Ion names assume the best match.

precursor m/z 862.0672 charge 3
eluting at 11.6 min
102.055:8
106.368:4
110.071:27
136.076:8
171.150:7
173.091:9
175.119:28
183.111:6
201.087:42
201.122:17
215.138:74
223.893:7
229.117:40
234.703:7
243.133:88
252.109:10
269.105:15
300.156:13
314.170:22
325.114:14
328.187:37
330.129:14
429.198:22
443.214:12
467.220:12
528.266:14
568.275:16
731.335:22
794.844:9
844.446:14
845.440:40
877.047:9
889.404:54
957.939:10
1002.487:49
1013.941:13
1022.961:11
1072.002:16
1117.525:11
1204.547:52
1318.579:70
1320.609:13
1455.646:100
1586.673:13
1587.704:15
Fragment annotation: 102.06 [Imm-E], 110.07 [Imm-H], 136.08 [Imm-Y], 173.09 [internal-EA-CO], 175.12 [y_1], 183.11 [internal-IS-H2O], 201.09 [internal-EA], 201.12 [internal-IS], 215.14 [a_2], 229.12 [internal-EV], 243.13 [b_2], 252.11 [internal-HN], 269.11 [internal-MH], 300.16 [internal-AEV], 314.17 [b_3], 328.19 [internal-VEV], 330.13 [internal-EAE], 429.20 [internal-EAEV], 443.21 [b_4], 467.22 [y_3], 568.28 [y_4], 731.34 [y_5], 889.40 [y_7], 1002.49 [y_8], 1117.53 [y_9], 1204.55 [y_10], 1318.58 [y_11], 1455.65 [y_12], 1586.67 [y_13]
Peptide call: LEAEVEVVEMHNSDISAYTYER (firm, 99%)
Error: -0.0 ppm
Bond coverage: 14 of 21

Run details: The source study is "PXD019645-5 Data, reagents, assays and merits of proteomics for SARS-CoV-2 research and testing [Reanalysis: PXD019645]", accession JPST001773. The enzyme used for digestion was trypsin. MS/MS acquired on Orbitrap Fusion Lumos.